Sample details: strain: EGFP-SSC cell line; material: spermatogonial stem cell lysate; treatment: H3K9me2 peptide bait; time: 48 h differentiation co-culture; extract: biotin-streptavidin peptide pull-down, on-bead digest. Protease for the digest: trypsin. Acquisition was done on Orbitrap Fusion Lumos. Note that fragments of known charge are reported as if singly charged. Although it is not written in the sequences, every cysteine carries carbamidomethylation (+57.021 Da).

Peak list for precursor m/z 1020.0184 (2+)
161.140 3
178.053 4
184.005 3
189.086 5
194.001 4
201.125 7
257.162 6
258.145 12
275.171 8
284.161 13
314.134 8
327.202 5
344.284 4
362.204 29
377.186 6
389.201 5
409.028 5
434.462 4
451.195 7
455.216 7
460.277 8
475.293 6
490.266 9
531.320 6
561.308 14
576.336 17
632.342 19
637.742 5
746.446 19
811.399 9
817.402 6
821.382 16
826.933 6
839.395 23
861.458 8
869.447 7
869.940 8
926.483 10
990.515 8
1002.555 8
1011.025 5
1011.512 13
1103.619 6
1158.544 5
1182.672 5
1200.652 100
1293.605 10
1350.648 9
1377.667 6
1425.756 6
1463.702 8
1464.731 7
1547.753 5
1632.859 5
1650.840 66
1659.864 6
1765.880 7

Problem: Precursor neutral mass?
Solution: Neutral mass: 2038.022 Da; formula: (m/z − 1.00728) × 2.

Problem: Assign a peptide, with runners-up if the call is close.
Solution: TSLSPESHPIEDGITLSQK
Assignment confidence: 99%
Other candidates: none in contention

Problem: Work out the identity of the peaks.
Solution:
y11	1200.65
y15	1650.84
y3	362.20
b8	839.40
y7	746.45
y5	576.34
b8-H2O	821.38
p-NH3 2+	1011.51
b3-H2O	284.16
y2-NH3	258.15
b12	1293.61
a8	811.40
int. SPE	314.13
y8	861.46
y9	990.52
b14	1463.70
y2	275.17
y16 2+	869.45
int. SL	201.13
int. PIED	455.22
int. PESH	451.20
y4	475.29
y2-H2O	257.16
y15-NH3 2+	817.40
b4	389.20
p-H2O 2+	1011.03
b2	189.09